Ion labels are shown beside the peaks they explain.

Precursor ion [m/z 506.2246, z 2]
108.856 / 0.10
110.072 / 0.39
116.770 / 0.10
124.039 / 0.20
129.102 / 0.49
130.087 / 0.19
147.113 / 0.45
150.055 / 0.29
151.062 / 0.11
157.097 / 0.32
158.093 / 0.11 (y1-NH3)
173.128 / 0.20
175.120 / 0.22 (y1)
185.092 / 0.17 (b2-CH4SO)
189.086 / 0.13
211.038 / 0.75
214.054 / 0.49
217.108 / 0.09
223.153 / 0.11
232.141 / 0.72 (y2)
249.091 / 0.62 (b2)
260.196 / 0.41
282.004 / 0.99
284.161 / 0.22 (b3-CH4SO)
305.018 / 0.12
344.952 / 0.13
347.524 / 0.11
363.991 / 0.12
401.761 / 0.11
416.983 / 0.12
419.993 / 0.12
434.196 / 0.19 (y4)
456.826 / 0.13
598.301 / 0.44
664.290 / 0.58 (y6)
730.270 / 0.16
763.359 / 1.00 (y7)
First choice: TM[Oxidation]VTESDGR
Estimated probability: 0.99
Other possibilities: none found
Mods: oxidation on M2 | Chemical formula: C38H66N12O18S | Monoisotopic mass: 1010.4339 Da | Error: +0.8 ppm | Backbone bonds with an ion: 5 of 8 | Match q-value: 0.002 | Protein: Nucleoside triphosphate/diphosphate phosphatase (ygaC, Q796Z1) | Measured neutral mass: 1010.435 Da | Order not fixed by the main ion series: T1-M2, T4-E5, S6-D7

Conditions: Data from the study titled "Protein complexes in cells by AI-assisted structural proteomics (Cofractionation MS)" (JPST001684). Sample species: Bacillus subtilis subsp. subtilis str. 168. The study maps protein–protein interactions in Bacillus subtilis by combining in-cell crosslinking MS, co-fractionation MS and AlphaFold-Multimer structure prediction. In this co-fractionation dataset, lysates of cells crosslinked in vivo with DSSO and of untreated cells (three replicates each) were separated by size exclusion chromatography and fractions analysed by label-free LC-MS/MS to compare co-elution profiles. The sample: strain: 168. Enzyme: trypsin. Measurements were performed with Q Exactive as the instrument.